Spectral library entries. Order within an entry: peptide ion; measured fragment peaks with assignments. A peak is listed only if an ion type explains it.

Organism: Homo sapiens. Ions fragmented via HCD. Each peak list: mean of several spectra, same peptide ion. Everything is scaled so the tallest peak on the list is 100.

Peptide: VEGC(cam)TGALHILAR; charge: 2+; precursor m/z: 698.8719
• 133.043 : 29 C(cam) immonium
• 175.119 : 54 y1
• 201.123 : 78 a2
• 229.118 : 69 b2
• 286.139 : 25 b3
• 359.240 : 54 y3
• 472.325 : 44 y4
• 609.383 : 83 y5
• 722.466 : 55 y6
• 850.526 : 95 y8
• 951.572 : 100 y9
• 1168.623 : 84 y11
Chance of being right: 0.99